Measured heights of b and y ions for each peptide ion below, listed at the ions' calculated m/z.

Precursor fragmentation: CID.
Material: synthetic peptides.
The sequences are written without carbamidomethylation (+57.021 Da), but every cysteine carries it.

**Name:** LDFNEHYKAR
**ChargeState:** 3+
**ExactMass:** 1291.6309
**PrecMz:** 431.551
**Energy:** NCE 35
Ion m/z,I(rel),annotation
229.118,9,b2
337.690,2,y5(2+)
402.212,2,y6(2+)
459.233,4,y7(2+)
460.201,3,b7(2+)
524.248,2,b8(2+)
532.767,100,y8(2+)
590.281,52,y9(2+)
$$$$

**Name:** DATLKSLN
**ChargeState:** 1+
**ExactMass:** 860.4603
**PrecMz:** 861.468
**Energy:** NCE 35
Ion m/z,I(rel),annotation
288.119,5,b3
401.203,17,b4
461.272,15,y4
529.298,10,b5
574.356,10,y5
616.330,32,b6
675.404,8,y6
729.414,100,b7
746.441,25,y7
$$$$

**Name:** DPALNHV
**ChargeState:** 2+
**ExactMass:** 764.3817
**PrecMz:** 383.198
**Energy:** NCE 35
Ion m/z,I(rel),annotation
118.086,2,y1
213.087,39,b2
255.145,6,y2
277.158,13,y5(2+)
284.124,75,b3
324.659,21,b6(2+)
325.685,64,y6(2+)
369.188,81,y3
397.208,27,b4
482.272,78,y4
511.251,4,b5
553.309,100,y5
648.310,11,b6
$$$$

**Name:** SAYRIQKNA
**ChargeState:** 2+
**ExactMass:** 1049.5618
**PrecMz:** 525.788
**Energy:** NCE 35
Ion m/z,I(rel),annotation
159.076,3,b2
204.098,17,y2
239.624,3,b4(2+)
296.166,1,b5(2+)
322.140,2,b3
332.193,19,y3
365.222,1,y6(2+)
424.243,20,b7(2+)
446.754,25,y7(2+)
460.251,10,y4
478.241,18,b4
481.264,100,b8(2+)
482.272,70,y8(2+)
573.336,5,y5
591.325,24,b5
719.383,93,b6
729.437,10,y6
847.478,94,b7
892.500,10,y7
$$$$

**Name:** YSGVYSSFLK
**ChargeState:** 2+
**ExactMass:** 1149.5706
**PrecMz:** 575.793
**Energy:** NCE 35
Ion m/z,I(rel),annotation
251.103,19,b2
260.197,1,y2
308.124,6,b3
407.265,25,y3
450.745,1,y8(2+)
494.297,7,y4
581.329,15,y5
657.288,1,b6
744.393,100,y6
843.461,7,y7
900.483,74,y8
987.515,15,y9
1004.472,3,b9
$$$$

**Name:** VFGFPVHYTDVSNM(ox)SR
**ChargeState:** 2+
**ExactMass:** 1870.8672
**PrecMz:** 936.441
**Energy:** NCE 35
Ion m/z,I(rel),annotation
304.166,8,b3
409.186,1,y3
451.234,3,b4
523.229,4,y4
524.766,1,b9(2+)
544.737,3,y9(2+)
548.287,5,b5
582.280,1,b10(2+)
610.261,17,y5
613.267,27,y10(2+)
647.355,13,b6
662.801,3,y11(2+)
709.330,48,y6
711.328,100,y12(2+)
732.351,1,b13(2+)
784.414,38,b7
805.869,3,b14(2+)
813.372,49,y14(2+)
824.357,16,y7
886.907,22,y15(2+)
925.404,39,y8
947.477,16,b8
1048.525,7,b9
1088.468,57,y9
1163.552,47,b10
1225.527,53,y10
1262.620,15,b11
1324.595,9,y11
1349.652,3,b12
1421.648,65,y12
1463.695,2,b13
1610.731,3,b14
1625.738,3,y14
1697.763,3,b15
$$$$